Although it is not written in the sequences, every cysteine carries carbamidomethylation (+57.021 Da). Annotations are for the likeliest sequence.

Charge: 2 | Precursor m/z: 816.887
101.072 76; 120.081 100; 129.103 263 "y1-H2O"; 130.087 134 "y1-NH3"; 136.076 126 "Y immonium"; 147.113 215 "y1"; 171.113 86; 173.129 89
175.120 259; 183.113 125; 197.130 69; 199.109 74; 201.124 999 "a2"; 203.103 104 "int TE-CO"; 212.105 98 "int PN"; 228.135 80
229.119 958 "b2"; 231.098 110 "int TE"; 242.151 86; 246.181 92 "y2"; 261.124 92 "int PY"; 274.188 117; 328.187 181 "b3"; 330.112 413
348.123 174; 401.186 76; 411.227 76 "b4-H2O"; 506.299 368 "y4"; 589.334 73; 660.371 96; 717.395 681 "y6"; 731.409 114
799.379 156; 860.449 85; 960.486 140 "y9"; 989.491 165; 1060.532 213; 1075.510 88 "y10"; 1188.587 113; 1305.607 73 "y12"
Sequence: DLVTEDGADPNPYVK
Estimated probability: 99%
Elemental formula: C71H109N17O27
Calculated mass: 1631.7679 Da
Share of listed intensity explained: 63%
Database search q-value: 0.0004
Protein match: Phosphatidylinositol 4-phosphate 3-kinase C2 domain-containing subunit alpha (PIK3C2A, O00443)
Observed mass: 1631.759 Da
Order not shown by the fragments: D1-L2, T4-E5, G7-D9, P10-N11, P12-Y13

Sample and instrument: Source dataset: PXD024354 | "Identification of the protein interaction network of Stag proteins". Sample: Homo sapiens. The sample: strain: HCT116 RAD21-mAID-mClover OsTIR1; material: chromatin-bound protein immunoprecipitate. For digestion, trypsin was used. Analysis was carried out on Q Exactive. Peaks come from MaxQuant's processed lists, in which most multiply charged fragments are given as 1+.